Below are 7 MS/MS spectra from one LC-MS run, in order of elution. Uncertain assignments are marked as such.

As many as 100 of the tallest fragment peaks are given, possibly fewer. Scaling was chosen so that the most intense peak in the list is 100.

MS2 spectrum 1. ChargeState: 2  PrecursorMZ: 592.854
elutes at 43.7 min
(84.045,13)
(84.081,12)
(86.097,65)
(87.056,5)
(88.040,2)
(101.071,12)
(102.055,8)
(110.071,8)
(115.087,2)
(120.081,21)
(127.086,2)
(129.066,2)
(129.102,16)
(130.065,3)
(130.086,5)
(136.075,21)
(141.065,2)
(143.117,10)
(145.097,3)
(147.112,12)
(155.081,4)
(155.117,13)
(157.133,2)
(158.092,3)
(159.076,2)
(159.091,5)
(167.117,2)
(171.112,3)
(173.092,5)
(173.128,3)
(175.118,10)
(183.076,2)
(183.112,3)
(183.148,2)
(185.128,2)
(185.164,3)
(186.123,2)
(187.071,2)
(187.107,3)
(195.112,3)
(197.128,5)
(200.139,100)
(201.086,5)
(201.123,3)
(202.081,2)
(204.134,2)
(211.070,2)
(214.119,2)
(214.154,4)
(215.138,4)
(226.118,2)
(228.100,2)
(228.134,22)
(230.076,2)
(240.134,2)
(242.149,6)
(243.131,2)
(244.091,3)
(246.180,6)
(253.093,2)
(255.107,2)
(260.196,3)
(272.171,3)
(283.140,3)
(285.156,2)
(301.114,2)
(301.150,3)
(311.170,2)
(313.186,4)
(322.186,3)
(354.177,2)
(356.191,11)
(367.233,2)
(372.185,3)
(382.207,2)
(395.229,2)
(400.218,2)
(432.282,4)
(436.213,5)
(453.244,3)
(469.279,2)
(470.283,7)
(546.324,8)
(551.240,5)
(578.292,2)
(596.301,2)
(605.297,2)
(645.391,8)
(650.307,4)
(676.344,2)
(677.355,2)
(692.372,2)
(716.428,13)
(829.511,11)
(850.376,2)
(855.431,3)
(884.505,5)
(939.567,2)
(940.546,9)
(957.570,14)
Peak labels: {"a2": 200.14, "L/I immonium": 86.10, "b2": 228.13, "y1-18": 129.10, "y9": 957.57, "y7": 716.43, "Q-17 immonium": 84.05, "K-17 immonium": 84.08, "Q immonium": 101.07, "y1": 147.11, "y8": 829.51, "b3": 356.19, "internal AV-28": 143.12, "y9-17": 940.55, "y5": 546.32, "y6": 645.39, "y9-18^2+": 470.28, "internal IQ": 242.15, "y2": 246.18, "a1": 87.06, "y1-17": 130.09, "y4": 432.28, "internal IQ-28": 214.15, "internal QLA": 313.19, "internal VNS": 301.15, "internal VNS-18": 283.14, "internal AV": 171.11, "internal AVNS": 372.19, "internal SV": 187.11, "internal LA-28": 157.13, "internal VNSV": 400.22, "internal VN": 214.12, "b4": 469.28, "internal NS": 202.08, "internal LA": 185.13, "internal AVN": 285.16, "internal VN-28": 186.12, "y9-18": 939.57}
Hits: {"[Carbamidomethyl]-GIQLAVNSVVK": "65%"}

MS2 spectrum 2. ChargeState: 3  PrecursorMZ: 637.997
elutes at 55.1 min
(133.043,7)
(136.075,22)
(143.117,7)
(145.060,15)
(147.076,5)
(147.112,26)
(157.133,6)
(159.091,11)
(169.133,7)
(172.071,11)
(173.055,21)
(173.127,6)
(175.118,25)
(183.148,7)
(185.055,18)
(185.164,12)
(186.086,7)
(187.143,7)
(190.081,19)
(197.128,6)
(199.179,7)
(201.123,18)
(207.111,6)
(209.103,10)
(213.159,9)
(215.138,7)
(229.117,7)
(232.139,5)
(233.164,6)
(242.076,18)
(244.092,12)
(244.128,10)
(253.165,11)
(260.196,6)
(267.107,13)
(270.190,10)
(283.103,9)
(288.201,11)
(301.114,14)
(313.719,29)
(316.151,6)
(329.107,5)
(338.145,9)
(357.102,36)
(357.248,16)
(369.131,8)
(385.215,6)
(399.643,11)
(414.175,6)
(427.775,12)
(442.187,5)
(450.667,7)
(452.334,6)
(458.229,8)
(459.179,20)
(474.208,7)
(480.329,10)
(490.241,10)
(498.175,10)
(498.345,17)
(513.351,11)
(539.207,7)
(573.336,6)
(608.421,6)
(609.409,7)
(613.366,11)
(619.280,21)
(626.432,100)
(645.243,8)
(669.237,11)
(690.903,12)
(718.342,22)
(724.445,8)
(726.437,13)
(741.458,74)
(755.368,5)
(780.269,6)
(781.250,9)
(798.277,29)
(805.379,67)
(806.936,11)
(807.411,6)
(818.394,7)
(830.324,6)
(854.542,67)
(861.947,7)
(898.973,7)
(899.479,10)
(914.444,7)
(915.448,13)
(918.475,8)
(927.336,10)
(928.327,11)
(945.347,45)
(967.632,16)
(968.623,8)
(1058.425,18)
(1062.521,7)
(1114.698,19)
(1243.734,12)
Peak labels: {"y5": 626.43, "y6": 741.46, "y7": 854.54, "b8": 945.35, "b7": 798.28, "y5^2+": 313.72, "y1": 147.11, "b2": 173.06, "y9": 1114.70, "b9": 1058.43, "internal LD-28": 201.12, "y8": 967.63, "y3": 357.25, "a2": 145.06, "b3": 301.11, "internal HE": 267.11, "y10": 1243.73, "y7^2+": 427.78, "y11^2+": 690.90, "y10-18^2+": 613.37, "b7^2+": 399.64, "b8-17": 928.33, "b6": 669.24, "y4": 513.35, "internal AH": 209.10, "b8-18": 927.34, "y15^2+ 13C": 899.48, "internal LRPL": 480.33, "internal LR": 270.19, "internal C[Carbamidomethyl]AHE": 498.18, "internal AHE": 338.15, "b7-17": 781.25, "b3-18": 283.10, "internal C[Carbamidomethyl]AH": 369.13, "y5-17": 609.41, "y15^2+": 898.97, "C(cam) immonium": 133.04, "internal LD": 229.12, "internal GQ": 186.09, "y14-17^2+": 861.95, "internal DLR": 385.22, "b7-18": 780.27, "y2": 260.20, "internal HEF": 414.18}
Hits: {"N[Deamidated]GQC[Carbamidomethyl]AHEFILDLRPLK": "98%"}
Residues the ladder does not order: C4-A5

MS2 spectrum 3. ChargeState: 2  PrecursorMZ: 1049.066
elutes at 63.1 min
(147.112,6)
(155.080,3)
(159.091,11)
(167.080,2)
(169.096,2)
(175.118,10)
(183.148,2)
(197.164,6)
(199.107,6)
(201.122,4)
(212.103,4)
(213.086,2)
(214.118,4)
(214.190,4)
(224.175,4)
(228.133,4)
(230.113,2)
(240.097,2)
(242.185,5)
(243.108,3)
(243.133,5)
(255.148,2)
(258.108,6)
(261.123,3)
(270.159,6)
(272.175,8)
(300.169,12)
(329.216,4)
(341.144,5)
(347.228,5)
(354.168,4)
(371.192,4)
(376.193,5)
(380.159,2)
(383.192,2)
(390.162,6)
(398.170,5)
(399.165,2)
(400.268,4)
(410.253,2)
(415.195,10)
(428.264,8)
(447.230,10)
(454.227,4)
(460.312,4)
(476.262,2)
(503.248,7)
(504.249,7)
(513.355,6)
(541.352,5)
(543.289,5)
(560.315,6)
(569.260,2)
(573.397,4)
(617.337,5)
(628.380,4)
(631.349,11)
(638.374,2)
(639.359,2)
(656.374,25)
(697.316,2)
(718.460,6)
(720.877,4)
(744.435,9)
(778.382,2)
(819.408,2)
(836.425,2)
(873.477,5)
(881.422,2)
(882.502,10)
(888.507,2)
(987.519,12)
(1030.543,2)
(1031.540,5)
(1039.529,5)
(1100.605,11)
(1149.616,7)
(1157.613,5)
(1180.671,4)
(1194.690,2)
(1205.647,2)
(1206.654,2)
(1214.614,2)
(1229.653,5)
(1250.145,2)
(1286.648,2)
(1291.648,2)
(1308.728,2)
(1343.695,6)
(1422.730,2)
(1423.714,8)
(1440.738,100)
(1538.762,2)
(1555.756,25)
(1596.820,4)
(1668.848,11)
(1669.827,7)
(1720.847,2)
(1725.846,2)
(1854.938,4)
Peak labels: {"y13": 1440.74, "b5": 656.37, "y14": 1555.76, "internal IW": 300.17, "y9": 987.52, "y10": 1100.61, "y15": 1668.85, "W immonium": 159.09, "y6": 631.35, "y1": 175.12, "y4": 447.23, "internal WLD": 415.20, "y7": 744.44, "y13-17": 1423.71, "internal IW-28": 272.18, "b3": 428.26, "y5": 560.32, "y12": 1343.70, "a4": 513.36, "y3": 376.19, "y11": 1229.65, "b4": 541.35, "internal PNE": 341.14, "y8": 873.48, "internal EI": 243.13, "b2": 242.19, "y5-17": 543.29, "a2": 214.19, "y13^2+": 720.88, "a5": 628.38, "internal PN": 212.10, "y16": 1854.94, "b2-18": 224.18, "internal PNEI": 454.23, "a3": 400.27, "internal IN": 228.13, "internal PNEINE": 697.32, "internal DP": 213.09, "y14^2+": 778.38, "y13-18": 1422.73, "b3-18": 410.25}
Hits: {"KIWLDPNEINEIALANSR via the M+1 peak": "99%"}
Residues the ladder does not order: K1-I2, N16-S17

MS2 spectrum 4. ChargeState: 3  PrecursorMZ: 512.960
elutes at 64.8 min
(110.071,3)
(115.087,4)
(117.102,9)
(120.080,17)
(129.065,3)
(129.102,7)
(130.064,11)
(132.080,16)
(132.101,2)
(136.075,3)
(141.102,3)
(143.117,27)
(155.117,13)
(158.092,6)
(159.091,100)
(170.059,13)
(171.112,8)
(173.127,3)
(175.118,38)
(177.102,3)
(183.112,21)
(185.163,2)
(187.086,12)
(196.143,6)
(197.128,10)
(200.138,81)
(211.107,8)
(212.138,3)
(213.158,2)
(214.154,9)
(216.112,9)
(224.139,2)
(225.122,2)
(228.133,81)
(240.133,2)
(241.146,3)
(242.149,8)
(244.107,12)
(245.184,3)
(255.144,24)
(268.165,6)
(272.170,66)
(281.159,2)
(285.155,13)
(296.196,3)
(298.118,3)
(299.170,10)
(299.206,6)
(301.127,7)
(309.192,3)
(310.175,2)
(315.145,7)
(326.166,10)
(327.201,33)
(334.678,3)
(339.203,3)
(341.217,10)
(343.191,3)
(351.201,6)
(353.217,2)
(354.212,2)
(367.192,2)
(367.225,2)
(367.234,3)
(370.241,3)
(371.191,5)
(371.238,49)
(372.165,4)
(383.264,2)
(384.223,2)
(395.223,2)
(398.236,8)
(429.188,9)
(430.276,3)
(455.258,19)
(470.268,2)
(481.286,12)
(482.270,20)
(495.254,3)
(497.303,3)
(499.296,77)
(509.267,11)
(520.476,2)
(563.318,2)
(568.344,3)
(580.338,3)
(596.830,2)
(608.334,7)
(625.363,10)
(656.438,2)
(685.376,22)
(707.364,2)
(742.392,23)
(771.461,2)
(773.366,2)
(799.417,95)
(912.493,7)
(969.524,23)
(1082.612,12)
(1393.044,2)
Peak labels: {"W immonium": 159.09, "y7": 799.42, "a2": 200.14, "b2": 228.13, "y4": 499.30, "y2": 272.17, "y3": 371.24, "y1": 175.12, "b3": 327.20, "internal IG-28": 143.12, "y2-17": 255.14, "y9": 969.52, "y6": 742.39, "y5": 685.38, "y4-17": 482.27, "b4": 455.26, "internal GIGG": 285.16, "y10": 1082.61, "internal GW": 244.11, "y4-18": 481.29, "internal VP": 197.13, "b6": 625.36, "internal LVQ": 341.22, "internal QIG": 299.17, "internal GW-28": 216.11, "internal GGWQ": 429.19, "internal QI-28": 214.15, "b2-17": 211.11, "internal IG": 171.11, "internal QI": 242.15, "internal VQIG": 398.24, "internal GGW": 301.13, "b6-17": 608.33, "internal WQ": 315.15, "y8": 912.49, "a3": 299.21, "y1-17": 158.09, "internal GWQ": 372.17, "y5^2+": 343.19, "b3-18": 309.19, "y5-17^2+": 334.68, "b5": 568.34, "b3-17": 310.18, "internal LV-28": 185.16, "internal LV": 213.16, "y3-17": 354.21}
Hits: {"NLVQIGIGGWQVPR": "99%"}
Residues the ladder does not order: N1-L2

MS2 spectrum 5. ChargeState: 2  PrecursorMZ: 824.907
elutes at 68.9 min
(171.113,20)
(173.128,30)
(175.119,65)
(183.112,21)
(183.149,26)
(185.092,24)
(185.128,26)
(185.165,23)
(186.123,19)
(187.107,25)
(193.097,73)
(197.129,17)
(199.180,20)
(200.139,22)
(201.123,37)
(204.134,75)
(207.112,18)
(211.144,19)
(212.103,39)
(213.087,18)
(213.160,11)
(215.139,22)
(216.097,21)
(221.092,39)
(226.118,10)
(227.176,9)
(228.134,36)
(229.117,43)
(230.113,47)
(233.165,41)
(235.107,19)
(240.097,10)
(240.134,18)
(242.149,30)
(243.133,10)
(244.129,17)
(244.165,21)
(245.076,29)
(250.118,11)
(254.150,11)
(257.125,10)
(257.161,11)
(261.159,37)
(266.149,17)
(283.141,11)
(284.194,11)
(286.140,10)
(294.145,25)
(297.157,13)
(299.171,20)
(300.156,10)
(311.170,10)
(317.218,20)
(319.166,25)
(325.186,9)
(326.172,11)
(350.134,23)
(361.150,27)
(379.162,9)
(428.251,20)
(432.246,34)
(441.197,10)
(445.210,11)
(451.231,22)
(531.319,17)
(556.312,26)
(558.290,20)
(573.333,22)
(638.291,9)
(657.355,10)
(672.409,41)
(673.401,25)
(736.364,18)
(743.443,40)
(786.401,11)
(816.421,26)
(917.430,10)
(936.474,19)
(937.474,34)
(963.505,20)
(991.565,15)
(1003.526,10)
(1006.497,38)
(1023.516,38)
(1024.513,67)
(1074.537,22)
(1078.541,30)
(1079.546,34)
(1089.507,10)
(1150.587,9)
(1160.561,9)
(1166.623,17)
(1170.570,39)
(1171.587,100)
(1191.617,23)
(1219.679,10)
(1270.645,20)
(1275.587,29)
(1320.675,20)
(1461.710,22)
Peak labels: {"a2": 193.10, "y9 13C": 1024.51, "y1": 175.12, "b2": 221.09, "y10": 1170.57, "y9-17": 1006.50, "y9": 1023.52, "y8 13C": 937.47, "b4-18": 361.15, "y3": 451.23, "y8": 936.47, "y6": 736.36, "a3": 250.12, "b4": 379.16}
Hits: {"YGGTVFSLSVADFER via the M+1 peak": "99%"}
Residues the ladder does not order: Y1-G2, G3-T4, L8-S9, V10-D12, F13-E14

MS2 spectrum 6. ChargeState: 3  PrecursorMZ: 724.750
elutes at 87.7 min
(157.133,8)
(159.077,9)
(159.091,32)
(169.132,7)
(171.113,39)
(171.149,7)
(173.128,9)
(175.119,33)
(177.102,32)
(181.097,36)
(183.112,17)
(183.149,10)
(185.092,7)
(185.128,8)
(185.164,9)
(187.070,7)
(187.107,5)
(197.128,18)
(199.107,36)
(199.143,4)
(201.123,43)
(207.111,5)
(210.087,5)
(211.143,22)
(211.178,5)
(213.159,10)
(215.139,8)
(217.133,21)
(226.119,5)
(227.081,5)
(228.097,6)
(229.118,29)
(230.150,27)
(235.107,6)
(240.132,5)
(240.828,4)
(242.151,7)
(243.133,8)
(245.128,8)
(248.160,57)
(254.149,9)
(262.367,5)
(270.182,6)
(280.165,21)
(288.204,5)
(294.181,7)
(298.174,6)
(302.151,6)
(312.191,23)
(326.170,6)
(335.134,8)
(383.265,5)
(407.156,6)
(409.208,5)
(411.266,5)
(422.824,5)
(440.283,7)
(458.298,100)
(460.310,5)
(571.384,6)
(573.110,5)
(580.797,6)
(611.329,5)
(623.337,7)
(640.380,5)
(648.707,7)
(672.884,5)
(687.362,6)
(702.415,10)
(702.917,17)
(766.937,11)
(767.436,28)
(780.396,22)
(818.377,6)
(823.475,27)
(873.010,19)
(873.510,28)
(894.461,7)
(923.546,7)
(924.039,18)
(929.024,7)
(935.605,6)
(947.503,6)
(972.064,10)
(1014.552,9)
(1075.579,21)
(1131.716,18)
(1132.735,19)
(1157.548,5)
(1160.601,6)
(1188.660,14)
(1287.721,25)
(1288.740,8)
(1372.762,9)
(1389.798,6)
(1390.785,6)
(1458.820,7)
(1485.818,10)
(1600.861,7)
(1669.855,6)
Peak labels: {"y4": 458.30, "y2": 248.16, "a2": 201.12, "b2": 229.12, "y13^2+ 13C": 767.44, "y15^2+ 13C": 873.51, "y2-18": 230.15, "y14^2+": 823.48, "internal PLT": 312.19, "y15^2+": 873.01, "y16^2+ 13C": 924.04, "y12^2+ 13C": 702.92, "y13^2+": 766.94, "y17^2+": 972.06, "y12^2+": 702.42, "y16^2+": 923.55, "y4-18": 440.28, "internal PLT-18": 294.18, "b14": 1600.86, "b3": 326.17, "a3": 298.17, "y5": 571.38, "b4-18": 409.21, "y7-18^2+": 383.27}
Hits: {"IDPTVIESVYRDIVIPLTK via the M+1 peak": "99%"}
Residues the ladder does not order: I1-D2, S8-V14, P16-L17, T18-K19

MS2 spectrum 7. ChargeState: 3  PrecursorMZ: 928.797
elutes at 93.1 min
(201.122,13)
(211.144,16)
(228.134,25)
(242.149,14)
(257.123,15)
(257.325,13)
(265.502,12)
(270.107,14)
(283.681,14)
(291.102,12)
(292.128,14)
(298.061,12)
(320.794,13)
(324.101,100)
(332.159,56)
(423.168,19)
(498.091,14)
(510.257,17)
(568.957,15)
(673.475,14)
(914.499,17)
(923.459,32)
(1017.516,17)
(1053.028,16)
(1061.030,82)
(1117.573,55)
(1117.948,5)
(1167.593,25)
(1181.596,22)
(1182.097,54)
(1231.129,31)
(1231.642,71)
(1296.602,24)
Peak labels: {"b2": 324.10, "y18^2+": 1061.03, "y19^2+": 1117.57, "y20^2+ 13C": 1182.10, "y21^2+": 1231.13, "y20^2+": 1181.60, "b3": 423.17, "y17^2+": 1017.52, "y7": 914.50}
Hits: {"YC[Carbamidomethyl]VQLSQIQAQISALEEQLQQIR with a potassium ion in place of a proton (+37.956 Da); the site is not settled": "40%"}

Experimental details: The sample was prepared from Phaeodactylum tricornutum. Cells grown in Mf medium, then 3 days iron-deficient ± 1 µM Ga(III)-DFCH; sonication with digitonin, acetone precipitation, trypsin digestion, ZipTip desalting; nanoLC C18 50 cm, 2 h gradient, Q Exactive Plus, HCD Top20 DDA. Sample conditions: material: cells. Proteolysis: trypsin. The experiment used Q Exactive Plus as its mass spectrometer.